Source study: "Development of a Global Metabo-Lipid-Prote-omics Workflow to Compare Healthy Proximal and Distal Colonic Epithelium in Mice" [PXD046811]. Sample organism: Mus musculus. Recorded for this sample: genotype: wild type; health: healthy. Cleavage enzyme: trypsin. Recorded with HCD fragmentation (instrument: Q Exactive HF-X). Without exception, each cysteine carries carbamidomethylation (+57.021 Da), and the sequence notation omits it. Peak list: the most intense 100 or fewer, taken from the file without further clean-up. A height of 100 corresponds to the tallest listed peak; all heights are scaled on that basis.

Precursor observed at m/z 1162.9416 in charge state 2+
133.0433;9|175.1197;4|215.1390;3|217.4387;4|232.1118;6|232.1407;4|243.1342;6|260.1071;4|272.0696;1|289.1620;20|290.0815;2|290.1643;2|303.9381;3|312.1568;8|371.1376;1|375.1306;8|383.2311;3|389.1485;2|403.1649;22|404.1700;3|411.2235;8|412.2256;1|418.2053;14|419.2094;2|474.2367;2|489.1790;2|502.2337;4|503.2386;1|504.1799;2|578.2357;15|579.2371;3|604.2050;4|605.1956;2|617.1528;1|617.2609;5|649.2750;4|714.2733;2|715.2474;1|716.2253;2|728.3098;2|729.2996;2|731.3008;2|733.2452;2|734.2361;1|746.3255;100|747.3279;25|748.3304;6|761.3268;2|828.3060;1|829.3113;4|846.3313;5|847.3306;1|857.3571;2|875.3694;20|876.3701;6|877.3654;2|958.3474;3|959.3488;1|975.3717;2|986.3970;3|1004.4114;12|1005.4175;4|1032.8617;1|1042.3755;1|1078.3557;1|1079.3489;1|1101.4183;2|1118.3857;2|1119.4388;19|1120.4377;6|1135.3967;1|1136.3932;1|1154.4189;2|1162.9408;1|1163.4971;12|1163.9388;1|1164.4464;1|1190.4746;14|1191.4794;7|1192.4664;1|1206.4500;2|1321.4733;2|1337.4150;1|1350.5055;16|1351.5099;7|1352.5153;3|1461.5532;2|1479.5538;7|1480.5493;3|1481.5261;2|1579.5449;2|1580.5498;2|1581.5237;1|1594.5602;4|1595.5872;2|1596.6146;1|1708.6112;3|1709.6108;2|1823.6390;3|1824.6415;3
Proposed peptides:
  LECVDNDECADEEPACEGGR | very high, 99%
Calculated monoisotopic mass: 2323.8627 Da | Matched intensity: 86% | Backbone bonds with an ion: 18 of 19 | Protein match: Latent-transforming growth factor beta-binding protein 4 (Ltbp4, Q8K4G1) | Position in protein: 1334-1353 | Organism: Mus musculus | Precursor neutral mass: 2323.869 Da
Fragment ions: y1 175.12, y2 232.14, y3 289.16, y4 418.21, y5 578.24, y6 649.28, y7 746.33, y8 875.37, y9 1004.41, y10 1119.44, y11 1190.47, y12 1350.51, y13 1479.55, y15 1708.61, y16 1823.64, b2 243.13, b3 403.16, b4 502.23, b5 617.26, b6 731.30, b7 846.33, b8 975.37, b9 1135.40, b10 1206.45, b11 1321.47, b13 1579.54, y7-H2O 728.31, y7-NH3 729.30, y8-H2O 857.36, y9-H2O 986.40, y10-H2O 1101.42, y18-H2O++ 1032.86, b6-NH3 714.27, b7-NH3 829.31, b8-NH3 958.35, b9-NH3 1118.39, a2 215.14, a4 474.24, prec-NH3++ 1154.42, prec++ 1162.94, internal-CV-CO 232.11, internal-CV 260.11, internal-EC-H2O 272.07, internal-EC 290.08, internal-ECV-H2O 371.14, internal-CVD 375.13, internal-ECV 389.15, internal-CVDN 489.18, internal-ECVD 504.18, immonium C(cam) 133.04, y3 M+1 290.16, b3 M+1 404.17, y4 M+1 419.21, b4 M+1 503.24, y5 M+1 579.24, y7 M+1 747.33, y7 M+2 748.33, b7 M+1 847.33, y8 M+1 876.37, y8 M+2 877.37, b8-NH3 M+1 959.35, y9 M+1 1005.42, y10 M+1 1120.44, b9 M+1 1136.39, y11 M+1 1191.48, y12 M+1 1351.51, y12 M+2 1352.52, y13 M+1 1480.55, b13 M+1 1580.55, y15 M+1 1709.61, y16 M+1 1824.64